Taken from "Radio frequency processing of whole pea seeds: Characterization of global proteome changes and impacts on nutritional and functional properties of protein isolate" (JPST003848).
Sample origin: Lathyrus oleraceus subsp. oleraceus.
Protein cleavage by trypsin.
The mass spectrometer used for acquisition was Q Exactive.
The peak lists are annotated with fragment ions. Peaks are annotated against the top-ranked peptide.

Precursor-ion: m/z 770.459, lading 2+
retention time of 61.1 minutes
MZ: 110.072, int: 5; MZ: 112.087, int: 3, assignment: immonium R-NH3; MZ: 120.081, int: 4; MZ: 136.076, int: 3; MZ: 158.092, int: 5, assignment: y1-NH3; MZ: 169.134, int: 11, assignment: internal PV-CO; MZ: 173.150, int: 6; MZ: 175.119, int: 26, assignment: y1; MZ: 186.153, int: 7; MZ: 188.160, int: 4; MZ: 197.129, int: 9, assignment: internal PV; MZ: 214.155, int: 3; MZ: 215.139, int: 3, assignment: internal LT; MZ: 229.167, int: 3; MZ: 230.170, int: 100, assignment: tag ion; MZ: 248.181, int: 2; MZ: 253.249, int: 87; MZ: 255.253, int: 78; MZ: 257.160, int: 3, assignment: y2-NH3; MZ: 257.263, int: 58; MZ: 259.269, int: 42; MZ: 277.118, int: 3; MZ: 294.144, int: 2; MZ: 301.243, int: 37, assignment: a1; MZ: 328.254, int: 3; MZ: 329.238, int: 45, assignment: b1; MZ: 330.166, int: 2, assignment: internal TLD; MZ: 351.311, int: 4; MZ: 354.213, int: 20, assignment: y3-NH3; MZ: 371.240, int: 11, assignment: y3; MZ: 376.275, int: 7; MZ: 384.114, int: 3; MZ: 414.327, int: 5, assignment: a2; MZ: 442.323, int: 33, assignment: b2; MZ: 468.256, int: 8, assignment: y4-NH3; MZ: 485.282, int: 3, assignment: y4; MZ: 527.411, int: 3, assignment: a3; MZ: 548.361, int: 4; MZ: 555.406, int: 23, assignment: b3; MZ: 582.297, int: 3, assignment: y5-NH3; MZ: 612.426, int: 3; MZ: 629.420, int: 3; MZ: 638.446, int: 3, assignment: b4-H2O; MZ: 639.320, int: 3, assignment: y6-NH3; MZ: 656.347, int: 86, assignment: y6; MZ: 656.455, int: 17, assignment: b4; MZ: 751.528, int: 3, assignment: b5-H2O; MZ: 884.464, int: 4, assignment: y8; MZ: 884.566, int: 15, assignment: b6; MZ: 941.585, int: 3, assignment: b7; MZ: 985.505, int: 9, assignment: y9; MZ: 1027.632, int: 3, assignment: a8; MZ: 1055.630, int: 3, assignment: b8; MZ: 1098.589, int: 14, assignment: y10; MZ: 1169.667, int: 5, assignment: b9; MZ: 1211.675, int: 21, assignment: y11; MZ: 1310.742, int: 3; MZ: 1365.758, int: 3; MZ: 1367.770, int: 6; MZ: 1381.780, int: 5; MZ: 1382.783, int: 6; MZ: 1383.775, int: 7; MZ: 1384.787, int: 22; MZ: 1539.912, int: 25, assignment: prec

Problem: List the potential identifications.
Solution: (+229.16)-VLLTLDGNNPVR (prob. 0.99)

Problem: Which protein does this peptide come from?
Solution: N-carbamoylputrescine amidase (KIW84_057219, A0A9D4X2J8, Pisum sativum), residues 289 to 300.

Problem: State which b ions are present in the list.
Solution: b1, b2, b3, b4, b6, b7, b8 and b9.